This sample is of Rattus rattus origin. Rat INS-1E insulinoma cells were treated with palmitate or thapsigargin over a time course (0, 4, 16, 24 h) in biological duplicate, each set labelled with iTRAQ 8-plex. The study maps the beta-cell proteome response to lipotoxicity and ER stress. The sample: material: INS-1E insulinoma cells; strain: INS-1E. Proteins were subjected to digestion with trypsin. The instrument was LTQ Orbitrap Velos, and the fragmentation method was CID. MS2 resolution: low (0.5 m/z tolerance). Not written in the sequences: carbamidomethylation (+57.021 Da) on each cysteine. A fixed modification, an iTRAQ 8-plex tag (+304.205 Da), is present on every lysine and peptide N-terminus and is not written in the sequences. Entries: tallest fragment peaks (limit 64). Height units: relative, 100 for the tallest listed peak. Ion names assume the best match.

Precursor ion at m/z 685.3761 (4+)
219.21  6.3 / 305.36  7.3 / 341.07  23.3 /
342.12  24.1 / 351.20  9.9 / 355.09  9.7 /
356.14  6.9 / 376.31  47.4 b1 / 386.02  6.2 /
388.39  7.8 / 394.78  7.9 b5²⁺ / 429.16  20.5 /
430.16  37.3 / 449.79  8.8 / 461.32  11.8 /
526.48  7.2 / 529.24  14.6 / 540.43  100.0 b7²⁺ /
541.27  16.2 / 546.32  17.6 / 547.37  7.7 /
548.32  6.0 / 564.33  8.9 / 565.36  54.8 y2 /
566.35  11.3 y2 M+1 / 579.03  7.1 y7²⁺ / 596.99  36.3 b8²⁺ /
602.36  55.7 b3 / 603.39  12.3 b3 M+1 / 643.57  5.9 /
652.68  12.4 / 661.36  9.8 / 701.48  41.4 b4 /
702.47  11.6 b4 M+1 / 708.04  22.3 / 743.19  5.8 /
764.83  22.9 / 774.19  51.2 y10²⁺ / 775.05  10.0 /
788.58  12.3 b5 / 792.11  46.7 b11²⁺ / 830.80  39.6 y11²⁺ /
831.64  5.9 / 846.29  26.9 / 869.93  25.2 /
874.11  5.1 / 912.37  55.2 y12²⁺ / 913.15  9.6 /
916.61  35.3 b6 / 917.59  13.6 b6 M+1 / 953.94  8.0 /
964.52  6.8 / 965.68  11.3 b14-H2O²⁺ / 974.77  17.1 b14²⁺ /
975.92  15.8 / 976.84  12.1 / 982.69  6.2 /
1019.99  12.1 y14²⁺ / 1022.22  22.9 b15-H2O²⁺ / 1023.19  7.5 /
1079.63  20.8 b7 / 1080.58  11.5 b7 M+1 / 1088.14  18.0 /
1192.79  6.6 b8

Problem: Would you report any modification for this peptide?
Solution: No reportable modification.

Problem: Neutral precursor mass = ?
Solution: 2737.475 Da, found by subtracting 1.00728 from the m/z and multiplying the difference by 4.

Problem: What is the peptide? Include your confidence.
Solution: APEVSQYIYQVYDSILKN
Confidence in the match: very high
Other possibilities: -

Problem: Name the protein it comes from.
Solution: AP-2 complex subunit beta (Ap2b1, P62944, Rattus norvegicus), residues 920 to 937.

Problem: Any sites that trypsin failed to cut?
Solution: 1 (after K17).